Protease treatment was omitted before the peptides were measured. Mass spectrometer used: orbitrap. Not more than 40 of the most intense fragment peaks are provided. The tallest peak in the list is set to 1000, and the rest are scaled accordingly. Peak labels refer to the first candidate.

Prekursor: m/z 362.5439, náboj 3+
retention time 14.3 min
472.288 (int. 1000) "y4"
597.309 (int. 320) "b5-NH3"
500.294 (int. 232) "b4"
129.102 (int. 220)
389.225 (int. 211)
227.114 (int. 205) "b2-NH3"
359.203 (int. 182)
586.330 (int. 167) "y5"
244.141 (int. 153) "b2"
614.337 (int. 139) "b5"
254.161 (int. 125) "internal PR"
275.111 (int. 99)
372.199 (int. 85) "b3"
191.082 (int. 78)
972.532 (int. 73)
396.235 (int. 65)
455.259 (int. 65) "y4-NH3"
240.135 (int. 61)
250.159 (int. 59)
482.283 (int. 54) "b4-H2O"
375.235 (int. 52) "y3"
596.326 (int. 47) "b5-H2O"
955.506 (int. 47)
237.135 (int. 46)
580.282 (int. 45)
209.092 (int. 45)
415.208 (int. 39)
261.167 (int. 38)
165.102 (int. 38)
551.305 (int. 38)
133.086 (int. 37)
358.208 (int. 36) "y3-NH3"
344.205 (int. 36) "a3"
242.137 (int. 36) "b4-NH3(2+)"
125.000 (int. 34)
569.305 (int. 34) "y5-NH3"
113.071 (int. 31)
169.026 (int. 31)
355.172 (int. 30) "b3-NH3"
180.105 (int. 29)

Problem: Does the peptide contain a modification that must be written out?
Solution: No modification to report.

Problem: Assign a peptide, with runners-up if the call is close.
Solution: SRQKNPRSL, 99%

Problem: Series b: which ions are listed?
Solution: b2, b3, b4 and b5.